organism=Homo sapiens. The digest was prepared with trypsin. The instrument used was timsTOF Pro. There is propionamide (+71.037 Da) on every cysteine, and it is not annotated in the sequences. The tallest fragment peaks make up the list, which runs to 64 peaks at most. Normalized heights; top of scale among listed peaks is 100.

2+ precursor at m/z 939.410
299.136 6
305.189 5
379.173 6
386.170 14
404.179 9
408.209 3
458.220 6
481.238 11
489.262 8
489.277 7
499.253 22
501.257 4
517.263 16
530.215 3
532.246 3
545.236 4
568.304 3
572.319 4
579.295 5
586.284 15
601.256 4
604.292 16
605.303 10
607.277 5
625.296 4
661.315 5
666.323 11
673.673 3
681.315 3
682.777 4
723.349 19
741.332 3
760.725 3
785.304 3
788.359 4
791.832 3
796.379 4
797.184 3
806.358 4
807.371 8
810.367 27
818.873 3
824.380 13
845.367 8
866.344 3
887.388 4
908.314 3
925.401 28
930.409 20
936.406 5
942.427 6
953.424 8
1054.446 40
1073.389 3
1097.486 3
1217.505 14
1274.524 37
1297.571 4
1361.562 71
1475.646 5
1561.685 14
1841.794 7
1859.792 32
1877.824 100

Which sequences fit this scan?
1) STQSLSGYEDSGSSLM(+15.99)GR [near certain]

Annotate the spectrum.
b3-H2O: 299.136
y3: 379.173
b4-H2O: 386.170
b4: 404.179
b5-H2O: 499.253
b5: 517.263
y5: 579.295
b6-H2O: 586.284
b6: 604.292
b7: 661.315
y6: 666.323
y7: 723.349
a8: 796.379
b8-H2O: 806.358
y8: 810.367
b8: 824.380
y16^2: 845.367
y17-NH3^2: 887.388
y9: 925.401
parent-H2O^2: 930.409
b9-NH3: 936.406
b9: 953.424
y10: 1054.446
y11: 1217.505
y12: 1274.524
y13-CH4SO: 1297.571
y13: 1361.562
y15: 1561.685
parent: 1877.824

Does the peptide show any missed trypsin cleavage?
Zero missed sites.

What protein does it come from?
Protein unc-13 homolog C (UNC13C, Q8NB66), residues 815 to 832.

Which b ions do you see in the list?
b4, b5, b6, b7, b8 and b9.